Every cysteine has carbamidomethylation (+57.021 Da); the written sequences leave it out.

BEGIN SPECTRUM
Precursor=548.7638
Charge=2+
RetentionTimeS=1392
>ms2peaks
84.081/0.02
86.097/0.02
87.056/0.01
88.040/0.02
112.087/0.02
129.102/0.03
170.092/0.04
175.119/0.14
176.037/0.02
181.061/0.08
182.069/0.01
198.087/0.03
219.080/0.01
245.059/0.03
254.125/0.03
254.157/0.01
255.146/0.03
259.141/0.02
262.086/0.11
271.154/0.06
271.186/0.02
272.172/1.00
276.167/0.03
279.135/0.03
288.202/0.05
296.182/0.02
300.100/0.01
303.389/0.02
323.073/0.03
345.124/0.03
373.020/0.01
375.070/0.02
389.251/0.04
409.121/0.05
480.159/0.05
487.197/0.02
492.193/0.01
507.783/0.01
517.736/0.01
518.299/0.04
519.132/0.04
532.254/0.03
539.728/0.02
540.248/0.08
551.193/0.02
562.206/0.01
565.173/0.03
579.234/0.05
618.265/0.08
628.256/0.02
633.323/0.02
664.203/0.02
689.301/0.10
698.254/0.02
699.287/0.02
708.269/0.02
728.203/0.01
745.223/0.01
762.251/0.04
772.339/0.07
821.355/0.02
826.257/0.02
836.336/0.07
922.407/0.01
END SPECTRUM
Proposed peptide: KFLESDDDK
Confidence in the match: 0.90
Modifications: none | Formula: C47H73N11O19 | Calculated monoisotopic mass: 1095.5084 Da | Matched intensity: 14% | Bonds covered: 4 of 8 | Species: Homo sapiens
Assignments: 540.248 parent-NH3(2+), 579.234 y5, 518.299 b4, 389.251 b3, 276.167 b2, 129.102 y1-H2O, 86.097 imm(L/I), 708.269 y6, 88.040 imm(D), 84.081 imm(K-NH3), 259.141 b2-NH3, 821.355 y7, 492.193 y4, 562.206 y5-NH3

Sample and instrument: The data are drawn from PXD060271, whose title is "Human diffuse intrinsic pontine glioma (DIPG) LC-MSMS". Taxonomy: Homo sapiens. Conditions of this sample: material: cells; extract: anti-Flag immunoprecipitation. Protease for the digest: trypsin. Run on Q Exactive HF, fragmented with HCD.